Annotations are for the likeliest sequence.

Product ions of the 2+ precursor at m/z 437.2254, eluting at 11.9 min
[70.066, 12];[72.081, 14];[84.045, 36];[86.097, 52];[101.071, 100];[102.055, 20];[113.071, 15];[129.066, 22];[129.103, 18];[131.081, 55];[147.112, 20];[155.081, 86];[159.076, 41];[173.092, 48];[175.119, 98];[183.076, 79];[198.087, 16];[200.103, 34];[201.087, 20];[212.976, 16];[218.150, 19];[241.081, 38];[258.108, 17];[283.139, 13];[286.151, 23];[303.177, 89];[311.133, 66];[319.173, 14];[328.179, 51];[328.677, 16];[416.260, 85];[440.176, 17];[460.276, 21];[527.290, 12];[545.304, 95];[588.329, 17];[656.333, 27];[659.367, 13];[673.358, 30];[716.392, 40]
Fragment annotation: 84.045 is imm(E-18); 86.097 is imm(L/I); 101.071 is imm(Q); 102.055 is a1; 173.092 is a2; 175.119 is y1; 183.076 is b2-18; 200.103 is internal AQ; 201.087 is b2; 258.108 is internal QE; 286.151 is y2-17; 303.177 is y2; 311.133 is b3-18; 328.179 is y5-18^2; 416.260 is y3; 440.176 is b4-18; 527.290 is y4-18; 545.304 is y4; 656.333 is y5-17; 673.358 is y5
Match: EAQELQR
Chance of being right: 98%
Modified residues: none | Formula: C35H60N12O14 | Monoisotopic mass: 872.4352 Da | Precursor error: +1.2 ppm | Intensity explained: 66% | Cleavages seen: 5 of 6 | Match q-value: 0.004 | From protein: Plectin (PLEC, A0A3Q1MRS3) | Position in protein: 1556-1562 | Observed mass: 872.436 Da

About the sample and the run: Material from Bos taurus was analysed. Recorded for this sample: strain: German Holstein; material: kidney cortex and medulla; medium: total mixed ration, 15% crude protein. The protein sample was treated with trypsin for digestion. Measurements were performed with Q Exactive HF as the instrument.